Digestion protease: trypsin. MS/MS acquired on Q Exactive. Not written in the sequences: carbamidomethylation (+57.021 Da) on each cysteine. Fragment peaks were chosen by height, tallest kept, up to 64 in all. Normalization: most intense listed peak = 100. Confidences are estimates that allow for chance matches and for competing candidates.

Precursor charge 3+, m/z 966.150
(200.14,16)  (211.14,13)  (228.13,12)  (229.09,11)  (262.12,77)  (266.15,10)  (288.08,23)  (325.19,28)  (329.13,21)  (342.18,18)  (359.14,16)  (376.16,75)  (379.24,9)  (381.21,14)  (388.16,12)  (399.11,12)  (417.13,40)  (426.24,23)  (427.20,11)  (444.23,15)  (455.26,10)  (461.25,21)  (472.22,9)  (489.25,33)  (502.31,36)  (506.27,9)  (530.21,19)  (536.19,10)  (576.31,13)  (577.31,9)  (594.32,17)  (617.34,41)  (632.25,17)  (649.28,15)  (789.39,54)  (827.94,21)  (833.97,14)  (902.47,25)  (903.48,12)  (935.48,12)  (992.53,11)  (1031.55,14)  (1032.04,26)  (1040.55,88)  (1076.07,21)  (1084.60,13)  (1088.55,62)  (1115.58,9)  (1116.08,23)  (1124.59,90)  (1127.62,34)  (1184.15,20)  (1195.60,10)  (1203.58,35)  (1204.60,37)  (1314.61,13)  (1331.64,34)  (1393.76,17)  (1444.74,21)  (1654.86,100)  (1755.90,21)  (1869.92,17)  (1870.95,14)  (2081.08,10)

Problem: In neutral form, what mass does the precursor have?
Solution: By the relation M = (m/z − 1.00728) × 3, M is 2895.428 Da.

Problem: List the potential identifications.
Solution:
1) FNNLCPAPLNTPLLQDWLGDDQAKR, probability 99%

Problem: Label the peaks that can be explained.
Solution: 200.14 (internal AK) | 211.14 (internal PL) | 228.13 (internal NL) | 229.09 (internal NN) | 262.12 (b_2) | 266.15 (internal PAP) | 288.08 (internal GDD) | 325.19 (internal PLN) | 329.13 (internal CPA) | 342.18 (internal NNL) | 359.14 (b_3-NH3) | 376.16 (b_3) | 379.24 (internal PAPL) | 388.16 (internal NLC) | 426.24 (internal PLNT) | 461.25 (a_4) | 472.22 (b_4-NH3) | 489.25 (b_4) | 502.31 (y_4) | 594.32 (internal PAPLNT) | 617.34 (y_5) | 632.25 (b_5-NH3) | 649.28 (b_5) | 789.39 (y_7) | 827.94 (y_14²⁺) | 902.47 (y_8) | 935.48 (y_16²⁺) | 1031.55 (y_18-H2O²⁺) | 1032.04 (y_18-NH3²⁺) | 1040.55 (y_18²⁺) | 1076.07 (y_19²⁺) | 1088.55 (y_9) | 1115.58 (y_20-H2O²⁺) | 1116.08 (y_20-NH3²⁺) | 1124.59 (y_20²⁺) | 1195.60 (y_21-H2O²⁺) | 1203.58 (y_10) | 1204.60 (y_21²⁺) | 1314.61 (y_11-NH3) | 1331.64 (y_11) | 1444.74 (y_12) | 1654.86 (y_14) | 1755.90 (y_15)

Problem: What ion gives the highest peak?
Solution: The signal at m/z 1654.86 corresponds to y_14, namely the last 14 residues (PLLQDWLGDDQAKR), charge 1+.

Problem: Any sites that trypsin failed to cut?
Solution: The sequence shows 1: after K24.